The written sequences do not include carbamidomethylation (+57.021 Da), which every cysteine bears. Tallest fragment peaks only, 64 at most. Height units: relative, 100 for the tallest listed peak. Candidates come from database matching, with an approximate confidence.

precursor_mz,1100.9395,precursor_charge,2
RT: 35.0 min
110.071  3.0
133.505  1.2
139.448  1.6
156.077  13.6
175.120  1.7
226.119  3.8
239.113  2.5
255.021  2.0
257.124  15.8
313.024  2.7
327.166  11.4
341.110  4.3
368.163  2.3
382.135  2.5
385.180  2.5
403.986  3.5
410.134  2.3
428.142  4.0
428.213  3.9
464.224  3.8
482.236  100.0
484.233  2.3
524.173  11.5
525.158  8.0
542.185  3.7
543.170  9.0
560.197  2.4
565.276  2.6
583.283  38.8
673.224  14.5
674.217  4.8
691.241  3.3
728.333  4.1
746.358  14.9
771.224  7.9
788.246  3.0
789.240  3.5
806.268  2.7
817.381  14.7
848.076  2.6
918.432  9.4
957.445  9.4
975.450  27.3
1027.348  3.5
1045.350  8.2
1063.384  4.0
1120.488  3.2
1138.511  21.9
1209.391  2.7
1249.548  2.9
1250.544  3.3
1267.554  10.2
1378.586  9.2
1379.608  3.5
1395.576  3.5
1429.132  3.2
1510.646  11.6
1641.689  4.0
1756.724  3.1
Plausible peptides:
* EGDGSNMDQEYGTAYTPQTH - almost certain
Modified residues: none | Theoretical neutral mass: 2199.8651 Da | Precursor error: -0.3 ppm | Precursor neutral mass: 2199.864 Da | Order taken from the database: E1-N6
Matched peaks:
110.071 → imm. H
156.077 → y1
226.119 → int PQ
239.113 → y2-H2O
257.124 → y2
327.166 → int TPQ
341.110 → b4-H2O
368.163 → y3-NH3
385.180 → y3
428.142 → b5-H2O
428.213 → int TPQT
464.224 → y4-H2O
482.236 → y4
542.185 → b6-H2O
543.170 → b6-NH3
560.197 → b6
565.276 → y5-H2O
583.283 → y5
673.224 → b7-H2O
674.217 → b7-NH3
691.241 → b7
728.333 → y6-H2O
746.358 → y6
788.246 → b8-H2O
789.240 → b8-NH3
806.268 → b8
817.381 → y7
918.432 → y8
957.445 → y9-H2O
975.450 → y9
1045.350 → b10-H2O
1063.384 → b10
1120.488 → y10-H2O
1138.511 → y10
1209.391 → b11-NH3
1249.548 → y11-H2O
1250.544 → y11-NH3
1267.554 → y11
1378.586 → y12-NH3
1510.646 → y13
1641.689 → y14

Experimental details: Organism(s): Homo sapiens. Fragmentation | HCD.